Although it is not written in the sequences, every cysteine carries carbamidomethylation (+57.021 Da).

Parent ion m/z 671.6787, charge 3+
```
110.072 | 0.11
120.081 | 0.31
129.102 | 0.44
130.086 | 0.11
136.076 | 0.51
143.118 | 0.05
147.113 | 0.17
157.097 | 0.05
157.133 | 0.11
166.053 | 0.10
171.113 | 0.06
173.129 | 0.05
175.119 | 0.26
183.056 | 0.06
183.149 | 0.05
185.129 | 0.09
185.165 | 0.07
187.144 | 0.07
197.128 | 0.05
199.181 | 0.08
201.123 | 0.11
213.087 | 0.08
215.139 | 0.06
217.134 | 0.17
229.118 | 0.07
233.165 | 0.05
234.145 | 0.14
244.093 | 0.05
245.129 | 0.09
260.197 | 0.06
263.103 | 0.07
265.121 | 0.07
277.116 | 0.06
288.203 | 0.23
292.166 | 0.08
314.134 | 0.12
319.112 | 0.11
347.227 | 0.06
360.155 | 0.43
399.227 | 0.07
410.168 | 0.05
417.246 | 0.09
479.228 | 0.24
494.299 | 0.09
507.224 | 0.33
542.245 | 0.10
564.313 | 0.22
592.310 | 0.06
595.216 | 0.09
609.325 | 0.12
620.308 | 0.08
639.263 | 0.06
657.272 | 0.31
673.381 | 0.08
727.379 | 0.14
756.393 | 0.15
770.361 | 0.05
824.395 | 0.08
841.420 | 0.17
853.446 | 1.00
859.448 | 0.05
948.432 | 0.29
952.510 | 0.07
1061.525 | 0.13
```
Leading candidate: YKPDTIDDIVPFDFISK [99%]
PTMs: none
Calculated monoisotopic mass: 2012.0143 Da
Mass error: +0.0 ppm
Bond coverage: 10 of 16
Order not fixed by the main ion series: Y1-K2, P3-D8
Ions assigned: immonium F (120.081), y1-H2O (129.102), y1-NH3 (130.086), immonium Y (136.076), y1 (147.113), y2 (234.145), b2 (292.166), int. PDT (314.134), y3 (347.227), int. PFD (360.155), int. FDF (410.168), y4 (494.299), int. PFDF (507.224), int. PDTID (542.245), y5 (609.325), int. PFDFI (620.308), int. PDTIDD (657.272), y6 (756.393), y7 (853.446), b8 (948.432), y8 (952.510), b9 (1061.525)

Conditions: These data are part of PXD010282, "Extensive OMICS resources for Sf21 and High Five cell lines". The study covers Spodoptera frugiperda and Trichoplusia ni. Cleaved with trypsin. Note that fragments of known charge are reported as if singly charged.